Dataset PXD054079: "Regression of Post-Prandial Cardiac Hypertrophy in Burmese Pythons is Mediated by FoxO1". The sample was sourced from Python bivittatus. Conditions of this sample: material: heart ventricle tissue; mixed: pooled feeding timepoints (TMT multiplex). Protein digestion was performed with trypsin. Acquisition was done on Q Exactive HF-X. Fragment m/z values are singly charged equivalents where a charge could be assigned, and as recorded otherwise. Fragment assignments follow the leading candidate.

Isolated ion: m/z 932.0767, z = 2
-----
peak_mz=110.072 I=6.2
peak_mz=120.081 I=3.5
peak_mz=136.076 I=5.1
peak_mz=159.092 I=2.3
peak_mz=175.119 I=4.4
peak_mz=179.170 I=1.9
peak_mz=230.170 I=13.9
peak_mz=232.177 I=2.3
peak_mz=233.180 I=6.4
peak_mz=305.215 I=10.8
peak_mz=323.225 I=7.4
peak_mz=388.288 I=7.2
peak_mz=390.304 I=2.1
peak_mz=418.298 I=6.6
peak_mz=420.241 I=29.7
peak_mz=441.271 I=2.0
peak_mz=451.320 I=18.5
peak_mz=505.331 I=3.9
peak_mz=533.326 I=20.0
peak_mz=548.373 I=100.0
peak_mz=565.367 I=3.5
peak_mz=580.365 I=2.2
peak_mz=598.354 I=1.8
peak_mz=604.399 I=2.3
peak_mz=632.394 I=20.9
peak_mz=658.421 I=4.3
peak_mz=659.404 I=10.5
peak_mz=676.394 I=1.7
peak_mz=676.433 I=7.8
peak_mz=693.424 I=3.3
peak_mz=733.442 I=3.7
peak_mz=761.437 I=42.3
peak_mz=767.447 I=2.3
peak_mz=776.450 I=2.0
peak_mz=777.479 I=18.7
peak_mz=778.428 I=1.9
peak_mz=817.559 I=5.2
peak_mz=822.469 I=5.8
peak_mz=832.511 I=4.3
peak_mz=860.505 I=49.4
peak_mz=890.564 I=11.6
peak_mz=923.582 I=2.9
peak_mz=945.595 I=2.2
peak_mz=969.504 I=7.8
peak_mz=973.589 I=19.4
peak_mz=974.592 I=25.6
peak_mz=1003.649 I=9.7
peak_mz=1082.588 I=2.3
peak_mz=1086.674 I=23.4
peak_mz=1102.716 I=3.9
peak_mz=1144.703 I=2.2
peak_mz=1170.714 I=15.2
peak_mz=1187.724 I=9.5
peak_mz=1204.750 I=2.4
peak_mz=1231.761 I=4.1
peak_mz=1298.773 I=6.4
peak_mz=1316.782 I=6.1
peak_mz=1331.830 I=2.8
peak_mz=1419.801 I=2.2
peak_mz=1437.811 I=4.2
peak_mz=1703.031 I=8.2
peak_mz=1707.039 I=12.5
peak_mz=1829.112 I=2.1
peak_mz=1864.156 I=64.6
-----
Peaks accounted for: y(1) at 451.320 | y(2) at 548.373 | y(3) at 676.433 | y(4) at 777.479 | y(5) at 890.564 | y(6) at 1003.649 | y(7) at 1102.716 | y(8) at 1231.761 | b(1) at 420.241 | b(2) at 533.326 | b(3) at 632.394 | b(4) at 761.437 | b(5) at 860.505 | b(6) at 973.589 | b(7) at 1086.674 | b(8) at 1187.724 | y(3)-18 at 658.421 | y(3)-17 at 659.404 | a(2) at 505.331 | a(3) at 604.399 | a(4) at 733.442 | a(5) at 832.511 | a(6) at 945.595 | internal IVEV at 441.271 | tag ion at 305.215
Peptide matches:
  (+304.21)-DIVEVLLTQPK(+304.21) (99%)
Formula: C73[13C]14H149N15[15N]4O24 | Precursor mass error: +0.8 ppm | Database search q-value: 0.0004 | Species: Python bivittatus | Stretches of unproven order: none